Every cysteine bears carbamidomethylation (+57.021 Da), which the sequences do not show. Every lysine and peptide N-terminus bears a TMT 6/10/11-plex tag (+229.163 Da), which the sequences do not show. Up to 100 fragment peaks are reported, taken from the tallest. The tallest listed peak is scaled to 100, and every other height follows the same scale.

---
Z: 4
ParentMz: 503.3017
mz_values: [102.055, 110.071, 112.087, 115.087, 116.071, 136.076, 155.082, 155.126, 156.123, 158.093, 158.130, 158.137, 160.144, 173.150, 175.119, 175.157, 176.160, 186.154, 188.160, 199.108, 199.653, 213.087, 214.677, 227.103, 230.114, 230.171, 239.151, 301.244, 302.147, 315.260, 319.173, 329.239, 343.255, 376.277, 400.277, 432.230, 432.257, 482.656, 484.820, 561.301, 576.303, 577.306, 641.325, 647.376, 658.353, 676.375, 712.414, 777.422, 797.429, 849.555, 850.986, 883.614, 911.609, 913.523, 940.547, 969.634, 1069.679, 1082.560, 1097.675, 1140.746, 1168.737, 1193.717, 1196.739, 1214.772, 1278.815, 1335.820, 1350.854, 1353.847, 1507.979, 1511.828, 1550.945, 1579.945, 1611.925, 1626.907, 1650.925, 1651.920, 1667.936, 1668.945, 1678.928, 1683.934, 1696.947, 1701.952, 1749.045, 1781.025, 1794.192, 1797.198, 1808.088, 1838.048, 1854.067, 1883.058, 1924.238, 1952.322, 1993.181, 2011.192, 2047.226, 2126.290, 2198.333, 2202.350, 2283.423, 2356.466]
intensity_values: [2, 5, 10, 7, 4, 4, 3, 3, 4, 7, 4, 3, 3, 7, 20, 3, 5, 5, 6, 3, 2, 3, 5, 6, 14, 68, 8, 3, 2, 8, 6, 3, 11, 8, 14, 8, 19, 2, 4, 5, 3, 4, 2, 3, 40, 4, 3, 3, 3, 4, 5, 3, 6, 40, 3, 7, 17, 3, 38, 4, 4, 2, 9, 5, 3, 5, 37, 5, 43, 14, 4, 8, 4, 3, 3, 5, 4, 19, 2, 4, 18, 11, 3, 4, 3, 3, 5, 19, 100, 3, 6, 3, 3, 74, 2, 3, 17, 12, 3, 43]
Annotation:
  102.06 immonium E
  112.09 immonium R-NH3
  158.09 y(1)-NH3+
  175.12 y(1)+
  230.17 intact tag
  302.15 y(3)-NH3+
  315.26 a(1)+
  319.17 y(3)+
  343.26 b(1)+
  400.28 b(2)+
  432.26 y(4)+
  484.82 b(6)++
  561.30 y(5)+
  641.33 y(6)-NH3+
  658.35 y(6)+
  797.43 y(7)-NH3+
  883.61 a(5)+
  911.61 b(5)+
  913.52 y(8)+
  1069.68 a(7)+
  1082.56 y(10)-NH3+
  1097.68 b(7)+
  1196.74 b(8)+
  1335.82 b(9)-NH3+
  1650.93 y(14)-NH3+
  1651.92 y(14)-NH3+ 13C
  1667.94 y(14)+
  1749.05 b(13)+
Best hit: LGPGKGEVRPELGSR
Est. probability: 99%
Modifications: only the fixed ones; Calculated mass: 2009.1788 Da; Intensity explained: 35%; Bonds covered: 12 of 14; Source protein: Multifunctional protein CAD (CAD, P27708); Organism: Homo sapiens; Residues the ladder does not order: P3-K5

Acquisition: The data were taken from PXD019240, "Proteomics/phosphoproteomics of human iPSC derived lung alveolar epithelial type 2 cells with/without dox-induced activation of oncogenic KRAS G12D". Source organism: Homo sapiens. The sample: strain: iPSC line with NKX2-1 GFP and SFTPC tdTomato reporters; material: iPSC-derived alveolar epithelial type 2 cells; genotype: doxycycline-inducible KRAS G12D in AAVS1; extract: whole proteome; tmt mix: doxycycline vs vehicle. The protease here was trypsin. Acquisition was done on Q Exactive HF-X. Charge deconvolution was applied to those fragments whose charge was readable.